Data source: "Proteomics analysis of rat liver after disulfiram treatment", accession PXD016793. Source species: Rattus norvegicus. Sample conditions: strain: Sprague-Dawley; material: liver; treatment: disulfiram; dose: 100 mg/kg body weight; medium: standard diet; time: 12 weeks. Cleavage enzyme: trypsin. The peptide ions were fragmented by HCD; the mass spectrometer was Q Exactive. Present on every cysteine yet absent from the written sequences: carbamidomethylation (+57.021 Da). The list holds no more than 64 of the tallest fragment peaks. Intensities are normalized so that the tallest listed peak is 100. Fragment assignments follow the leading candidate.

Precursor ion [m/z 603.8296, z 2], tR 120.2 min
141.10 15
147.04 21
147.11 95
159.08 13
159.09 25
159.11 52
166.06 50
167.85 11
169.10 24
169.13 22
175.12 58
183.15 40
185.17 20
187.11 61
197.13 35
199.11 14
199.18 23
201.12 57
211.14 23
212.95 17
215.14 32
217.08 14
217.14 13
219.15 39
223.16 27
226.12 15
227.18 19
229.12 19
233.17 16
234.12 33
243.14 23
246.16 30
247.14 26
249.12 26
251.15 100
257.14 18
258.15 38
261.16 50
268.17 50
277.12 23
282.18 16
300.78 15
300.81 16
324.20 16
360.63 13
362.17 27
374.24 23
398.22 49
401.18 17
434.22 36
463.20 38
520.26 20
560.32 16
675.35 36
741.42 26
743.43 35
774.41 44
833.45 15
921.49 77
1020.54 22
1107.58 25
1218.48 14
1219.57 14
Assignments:
- 147.11: y1
- 261.16: y2
- 374.24: y3
- 560.32: y4
- 675.35: y5
- 774.41: y6
- 921.49: y7
- 1020.54: y8
- 1107.58: y9
- 187.11: b2
- 169.10: b2-18
- 268.17: b3-18
- 159.11: a2
- 362.17: int. FVD
- 401.18: int. VDW
- 159.09: imm. W
Top hit: VSVFVDWINK
Reliability: 99%
Monoisotopic mass: 1205.6445 Da; Error: +0.2 ppm; Bonds covered: 9 of 9; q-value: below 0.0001; Precursor neutral mass: 1205.645 Da; Residues whose order the peaks leave open: none